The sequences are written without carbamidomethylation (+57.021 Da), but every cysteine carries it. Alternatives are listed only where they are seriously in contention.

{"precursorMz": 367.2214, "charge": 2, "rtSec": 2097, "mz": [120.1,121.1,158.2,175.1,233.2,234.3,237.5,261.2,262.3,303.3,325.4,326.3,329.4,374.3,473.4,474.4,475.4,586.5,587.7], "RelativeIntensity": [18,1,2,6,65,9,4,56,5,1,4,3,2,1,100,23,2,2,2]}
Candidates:
1. FIVAAGR, uncertain
2. FLVAAGR, uncertain
Observed mass: 732.428 Da
Annotated peaks for the leading candidate:
m/z 158.2: y1-NH3
m/z 175.1: y1
m/z 233.2: a2
m/z 237.5: y5 2+
m/z 261.2: b2
m/z 303.3: y3
m/z 374.3: y4
m/z 473.4: y5
m/z 474.4: y5 isotope
m/z 586.5: y6

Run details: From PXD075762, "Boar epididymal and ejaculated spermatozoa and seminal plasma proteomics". Source species: Sus scrofa domesticus. The sample: strain: Pietrain; material: epididymal spermatozoa; health: mature fertile; fraction: gel band 14; extract: SDS extraction, SDS-PAGE in-gel tryptic digest. The proteins underwent trypsin digestion. The measurements used LTQ Orbitrap Velos as the mass spectrometer and CID for fragmentation. Fragment masses are of low resolution, good to about 0.5 m/z.